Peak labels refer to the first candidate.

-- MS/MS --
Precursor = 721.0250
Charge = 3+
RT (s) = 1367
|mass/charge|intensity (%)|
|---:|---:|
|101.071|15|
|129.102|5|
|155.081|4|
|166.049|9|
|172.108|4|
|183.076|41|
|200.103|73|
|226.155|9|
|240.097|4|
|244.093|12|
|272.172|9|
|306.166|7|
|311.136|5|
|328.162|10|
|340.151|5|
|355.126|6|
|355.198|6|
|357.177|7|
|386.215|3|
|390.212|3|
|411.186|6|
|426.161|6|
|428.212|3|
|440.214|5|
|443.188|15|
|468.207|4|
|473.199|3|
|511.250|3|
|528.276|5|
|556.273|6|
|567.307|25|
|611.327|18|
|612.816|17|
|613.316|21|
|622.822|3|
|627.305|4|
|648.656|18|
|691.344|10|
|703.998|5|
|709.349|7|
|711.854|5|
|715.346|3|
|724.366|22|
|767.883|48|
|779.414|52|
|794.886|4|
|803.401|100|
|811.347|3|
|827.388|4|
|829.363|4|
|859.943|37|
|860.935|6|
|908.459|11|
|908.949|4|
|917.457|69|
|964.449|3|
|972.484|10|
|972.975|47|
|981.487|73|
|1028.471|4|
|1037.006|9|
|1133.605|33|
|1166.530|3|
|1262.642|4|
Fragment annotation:
mz,ion
272.172,y2 +PR
386.215,y3 +N
611.327,y5 +PQ
306.166,y5^2+
779.414,y7 +PA
390.212,y7^2+
908.459,y8 +E
1133.605,y10 +PK
567.307,y10^2+
1262.642,y11 +E
724.366,y13^2+ +GQ
767.883,y14^2+ +S
803.401,y15^2+ +A
859.943,y16^2+ +I
917.457,y17^2+ +D
981.487,y18^2+ +Q
200.103,b2 +AQ
328.162,b3 +Q
443.188,b4 +D
556.273,b5 +I
627.305,b6 +A
1028.471,b10
622.822,y11-18^2+
794.886,y15-17^2+
908.949,y17-17^2+
972.484,y18-18^2+
972.975,y18-17^2+
1037.006,y19-17^2+
183.076,b2-17
311.136,b3-17
426.161,b4-17
172.108,a2
528.276,a5
715.346,parent-17^3+
226.155,internal PK
244.093,internal QD
355.198,internal EPK
357.177,internal QDI
428.212,internal QDIA
101.071,imm(Q)
Proposed sequence: AQQDIASGQEPKEPAPQNPR
Certainty: 99%
PTMs: none
Chemical formula: C90H145N29O33
Monoisotopic mass: 2160.0560 Da
Mass error: -1.3 ppm
Explained intensity: 84%
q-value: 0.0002
Taxon: Toxoplasma gondii
Measured neutral mass: 2160.053 Da
Residues the ladder does not order: A1-Q2, G8-Q9, P11-K12, P14-A15, P16-Q17, P19-R20

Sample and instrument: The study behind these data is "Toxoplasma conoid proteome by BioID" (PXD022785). The sample comes from Toxoplasma gondii RH. About 2 billion tachyzoites given 150 µM biotin for 24 h, lysed in RIPA, streptavidin magnetic bead enrichment, on-bead trypsin digestion, C18 desalting; nano-UPLC C18 30-min gradient, Q Exactive DDA top-20 HCD, positive mode. Proteolysis: trypsin. MS instrument: Q Exactive.